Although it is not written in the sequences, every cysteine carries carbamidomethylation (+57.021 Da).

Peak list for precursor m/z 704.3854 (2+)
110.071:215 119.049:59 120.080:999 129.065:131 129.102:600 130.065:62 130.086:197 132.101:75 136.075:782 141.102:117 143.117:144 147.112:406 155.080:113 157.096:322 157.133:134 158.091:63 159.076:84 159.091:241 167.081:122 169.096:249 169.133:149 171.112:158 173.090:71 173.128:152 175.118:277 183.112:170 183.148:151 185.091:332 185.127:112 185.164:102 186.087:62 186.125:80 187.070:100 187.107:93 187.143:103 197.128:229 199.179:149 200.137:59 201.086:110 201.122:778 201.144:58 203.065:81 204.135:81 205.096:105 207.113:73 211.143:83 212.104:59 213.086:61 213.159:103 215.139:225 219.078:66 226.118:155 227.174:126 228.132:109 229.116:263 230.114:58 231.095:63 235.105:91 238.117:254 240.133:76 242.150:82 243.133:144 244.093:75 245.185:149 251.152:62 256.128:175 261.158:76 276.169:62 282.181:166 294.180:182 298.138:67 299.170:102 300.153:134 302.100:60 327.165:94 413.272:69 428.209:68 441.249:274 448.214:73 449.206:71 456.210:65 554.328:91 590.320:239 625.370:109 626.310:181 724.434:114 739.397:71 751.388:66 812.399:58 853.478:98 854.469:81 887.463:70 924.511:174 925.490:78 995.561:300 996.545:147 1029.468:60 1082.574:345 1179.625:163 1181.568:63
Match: EVPSAAEVAIFFK, good
Modified residues: none
Molecular formula: C67H102N14O19
Intensity explained: 39%
Backbone bonds with an ion: 11 of 12
Measured neutral mass: 1406.756 Da
Order taken from the database: E1-V2
Assignments:
| m/z | ion |
|---|---|
| 120.080 | immonium F |
| 129.102 | y1-H2O |
| 130.086 | y1-NH3 |
| 147.112 | y1 |
| 201.122 | a2 |
| 229.116 | b2 |
| 230.114 | SAA internal |
| 238.117 | PSA-H2O internal |
| 256.128 | PSA internal |
| 276.169 | y2-H2O |
| 294.180 | y2 |
| 300.153 | AEV internal |
| 327.165 | PSAA internal |
| 441.249 | y3 |
| 554.328 | y4 |
| 590.320 | y11++ |
| 625.370 | y5 |
| 724.434 | y6 |
| 853.478 | y7 |
| 924.511 | y8 |
| 995.561 | y9 |
| 1082.574 | y10 |
| 1179.625 | y11 |

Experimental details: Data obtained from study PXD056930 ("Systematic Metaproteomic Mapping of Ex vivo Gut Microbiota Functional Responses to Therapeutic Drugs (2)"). Recorded for this sample: organism: human gut metagenome; material: feces (ex vivo cultured gut microbiota). Protease: trypsin. Instrument: Orbitrap Exploris 480, HCD.